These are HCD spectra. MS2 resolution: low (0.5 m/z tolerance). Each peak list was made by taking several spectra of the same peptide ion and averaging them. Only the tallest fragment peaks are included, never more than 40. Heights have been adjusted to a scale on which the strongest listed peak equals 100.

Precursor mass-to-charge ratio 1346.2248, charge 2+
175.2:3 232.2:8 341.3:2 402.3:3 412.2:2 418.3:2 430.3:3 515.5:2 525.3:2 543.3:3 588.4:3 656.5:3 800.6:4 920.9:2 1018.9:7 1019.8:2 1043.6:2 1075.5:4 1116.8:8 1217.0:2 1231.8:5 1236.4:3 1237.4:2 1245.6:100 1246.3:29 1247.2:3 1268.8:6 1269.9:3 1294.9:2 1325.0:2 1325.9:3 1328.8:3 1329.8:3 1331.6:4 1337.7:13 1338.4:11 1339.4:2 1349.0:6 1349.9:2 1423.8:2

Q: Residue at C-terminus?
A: Arginine (R).

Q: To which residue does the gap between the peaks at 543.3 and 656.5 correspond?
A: Between the peaks lies a gap of 113.2, matching leucine or isoleucine (L/I), for which the residue mass is 113.1.

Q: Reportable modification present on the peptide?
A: No.

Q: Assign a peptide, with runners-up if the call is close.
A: SDGGILLPVSVQTRPQGGEIVAVGEGR (confidence 0.99)

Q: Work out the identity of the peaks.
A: 418.3 = y4 | 588.4 = y6 | 800.6 = y8 | 1043.6 = y11 | 1268.8 = y13 | 1018.9 = y20(2+) | 1245.6 = y25(2+) | 430.3 = b5 | 543.3 = b6 | 656.5 = b7 | 1423.8 = b14 | 1236.4 = y25-H2O(2+) | 412.2 = b5-H2O | 525.3 = b6-H2O | 402.3 = a5 | 515.5 = a6 | 232.2 = y2 or a3 | 1337.7 = prec-H2O(2+) | 1269.9 = y13+i

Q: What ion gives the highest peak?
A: The ion at m/z 1245.6 is y25(2+), corresponding to the last 25 residues (GGILLPVSVQTRPQGGEIVAVGEGR), charge 2+.